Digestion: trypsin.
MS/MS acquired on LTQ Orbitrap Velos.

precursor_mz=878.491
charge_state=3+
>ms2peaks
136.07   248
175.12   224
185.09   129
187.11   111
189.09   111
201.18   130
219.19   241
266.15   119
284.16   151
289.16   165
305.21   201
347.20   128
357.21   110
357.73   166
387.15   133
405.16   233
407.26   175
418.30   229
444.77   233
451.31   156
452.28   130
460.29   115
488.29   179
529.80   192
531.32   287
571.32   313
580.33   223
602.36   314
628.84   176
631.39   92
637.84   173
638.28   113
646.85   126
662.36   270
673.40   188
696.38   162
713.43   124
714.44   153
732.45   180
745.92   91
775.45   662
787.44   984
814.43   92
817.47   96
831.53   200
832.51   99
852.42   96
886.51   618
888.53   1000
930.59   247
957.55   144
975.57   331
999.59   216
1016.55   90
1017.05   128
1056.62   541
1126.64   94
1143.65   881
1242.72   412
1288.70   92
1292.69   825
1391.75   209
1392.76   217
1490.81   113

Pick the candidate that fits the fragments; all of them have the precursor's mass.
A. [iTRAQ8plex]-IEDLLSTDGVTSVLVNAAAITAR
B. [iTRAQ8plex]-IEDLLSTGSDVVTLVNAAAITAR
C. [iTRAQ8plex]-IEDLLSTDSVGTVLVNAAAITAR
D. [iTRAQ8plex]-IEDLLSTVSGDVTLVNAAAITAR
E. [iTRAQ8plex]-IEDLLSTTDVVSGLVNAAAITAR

Answer: E, [iTRAQ8plex]-IEDLLSTTDVVSGLVNAAAITAR.

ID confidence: 99%
Explained peaks:
- 175.12: y1
- 187.11: int VS
- 189.09: int ST
- 347.20: y3
- 405.16: int STTD
- 418.30: b1
- 460.29: y4
- 531.32: y5
- 602.36: y6
- 662.36: b3
- 673.40: y7
- 696.38: y21^3
- 775.45: b4
- 787.44: y8
- 886.51: y9
- 888.53: b5
- 957.55: b6-H2O
- 975.57: b6
- 999.59: y10
- 1056.62: y11
- 1143.65: y12
- 1242.72: y13
- 1292.69: b9
- 1391.75: b10
- 1392.76: b10+i
- 1490.81: b11